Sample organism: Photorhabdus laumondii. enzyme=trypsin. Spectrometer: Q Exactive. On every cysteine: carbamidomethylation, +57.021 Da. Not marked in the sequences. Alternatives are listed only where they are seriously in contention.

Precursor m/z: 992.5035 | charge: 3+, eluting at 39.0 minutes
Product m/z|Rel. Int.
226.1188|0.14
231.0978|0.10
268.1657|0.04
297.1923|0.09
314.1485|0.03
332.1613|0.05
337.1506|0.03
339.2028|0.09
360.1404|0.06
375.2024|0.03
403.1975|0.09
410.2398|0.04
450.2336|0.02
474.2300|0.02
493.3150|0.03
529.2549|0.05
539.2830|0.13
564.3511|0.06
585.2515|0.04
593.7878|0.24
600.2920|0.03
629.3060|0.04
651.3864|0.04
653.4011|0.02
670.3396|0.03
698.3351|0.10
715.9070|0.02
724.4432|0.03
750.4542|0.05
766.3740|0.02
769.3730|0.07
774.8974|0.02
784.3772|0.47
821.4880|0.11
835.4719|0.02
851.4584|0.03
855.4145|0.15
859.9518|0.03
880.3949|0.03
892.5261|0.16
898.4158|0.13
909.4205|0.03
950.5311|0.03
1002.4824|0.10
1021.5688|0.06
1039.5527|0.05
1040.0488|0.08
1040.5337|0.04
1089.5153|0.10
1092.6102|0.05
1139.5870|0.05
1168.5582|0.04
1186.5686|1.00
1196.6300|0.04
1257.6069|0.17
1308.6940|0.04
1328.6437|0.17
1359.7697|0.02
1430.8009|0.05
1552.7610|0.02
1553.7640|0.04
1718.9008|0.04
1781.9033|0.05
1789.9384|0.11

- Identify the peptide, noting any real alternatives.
  TEEPQIAEPAKPVASVAAPSFAPSAGGHMK
ID confidence: 0.99

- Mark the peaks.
    226.1188 PQ internal
  231.0978 b2
  268.1657 PVA internal
  297.1923 PAK internal
  314.1485 PSF-H2O internal
  332.1613 PSF internal
  339.2028 PQI internal
  360.1404 b3
  403.1975 APSF internal
  410.2398 PQIA internal
  493.3150 PAKPV internal
  529.2549 y5
  539.2830 PQIAE internal
  564.3511 PAKPVA internal
  585.2515 b5
  593.7878 y12 2+
  600.2920 y6
  629.3060 y13 2+
  670.3396 a6
  698.3351 b6
  766.3740 y8-H2O
  769.3730 b7
  774.8974 b15 2+
  784.3772 y8
  855.4145 y9
  859.9518 b17 2+
  898.4158 b8
  1002.4824 y10
  1039.5527 y22 2+
  1040.0488 y22 2+ 13C
  1040.5337 y22 2+ 13C2
  1089.5153 y11
  1139.5870 y24 2+
  1168.5582 y12-H2O
  1186.5686 y12
  1257.6069 y13
  1308.6940 y27 2+
  1328.6437 y14
  1718.9008 b17
  1781.9033 y19
  1789.9384 b18

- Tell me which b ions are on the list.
  b2, b3, b5, b6, b7, b8, b15, b17 and b18.

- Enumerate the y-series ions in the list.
  y5, y6, y8, y9, y10, y11, y12, y13, y14, y19, y22, y24 and y27.

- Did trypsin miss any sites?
  No missed sites.

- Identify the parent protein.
  PTS system mannose-specific EIIAB component (manX, Q7N3L8), residues 131 to 160.